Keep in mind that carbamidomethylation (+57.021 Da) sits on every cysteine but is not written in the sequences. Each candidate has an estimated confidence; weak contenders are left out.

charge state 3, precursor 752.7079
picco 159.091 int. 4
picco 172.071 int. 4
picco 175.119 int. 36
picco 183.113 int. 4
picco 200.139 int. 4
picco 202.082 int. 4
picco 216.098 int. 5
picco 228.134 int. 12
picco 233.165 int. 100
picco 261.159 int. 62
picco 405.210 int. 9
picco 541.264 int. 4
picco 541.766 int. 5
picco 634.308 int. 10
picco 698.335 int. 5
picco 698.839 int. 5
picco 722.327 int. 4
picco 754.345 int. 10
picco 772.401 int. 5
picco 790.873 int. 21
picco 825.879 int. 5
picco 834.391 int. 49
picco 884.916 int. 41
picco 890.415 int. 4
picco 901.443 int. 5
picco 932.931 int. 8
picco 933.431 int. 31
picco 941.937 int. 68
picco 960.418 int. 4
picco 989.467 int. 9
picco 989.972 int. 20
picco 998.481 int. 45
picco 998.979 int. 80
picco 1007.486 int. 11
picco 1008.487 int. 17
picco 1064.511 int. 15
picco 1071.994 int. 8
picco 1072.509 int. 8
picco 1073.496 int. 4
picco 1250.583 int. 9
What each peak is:
| m/z | ion |
|---|---|
| 175.12 | y1 +R |
| 405.21 | y3 +TE |
| 541.26 | y8++ |
| 634.31 | y9++ +W |
| 698.34 | y10++ +Q |
| 790.87 | y12++ +GQ |
| 834.39 | y13++ +S |
| 884.92 | y14++ +T |
| 941.94 | y15++ +N |
| 998.48 | y16++ +L |
| 261.16 | b2 +LF |
| 772.40 | y6-NH3 |
| 901.44 | y7-NH3 |
| 1064.51 | y8-NH3 |
| 1250.58 | y9-NH3 |
| 825.88 | y13-NH3++ |
| 932.93 | y15-H2O++ |
| 933.43 | y15-NH3++ |
| 989.47 | y16-H2O++ |
| 989.97 | y16-NH3++ |
| 233.17 | a2 |
| 200.14 | LN-CO internal |
| 216.10 | NT internal |
| 228.13 | LN internal |
| 159.09 | imm W |
| 541.77 | y8++ isotope |
| 698.84 | y10++ isotope |
| 998.98 | y16++ isotope |
Suggested sequence: LFLNTSGQQWYEVERTER - 99%
Mods: none
Monoisotopic mass: 2255.0971 Da
Protein: Copine-3 (CPNE3, O75131)
Protein's organism: Homo sapiens
Stretches of unproven order: L1-F2, G7-Q8, Y11-R15, T16-E17

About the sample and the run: Sample source (organism): Homo sapiens. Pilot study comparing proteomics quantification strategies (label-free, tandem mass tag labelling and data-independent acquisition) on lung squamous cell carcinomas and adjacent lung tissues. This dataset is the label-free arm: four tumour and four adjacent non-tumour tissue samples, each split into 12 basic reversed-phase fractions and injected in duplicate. The sample: material: lung tissue; clinical group: lung squamous cell carcinoma tumor; method: label-free LC-MS/MS, Q Exactive, basic reversed-phase fractionation; fraction: bRPLC fraction 07. Fragmentation mode: HCD.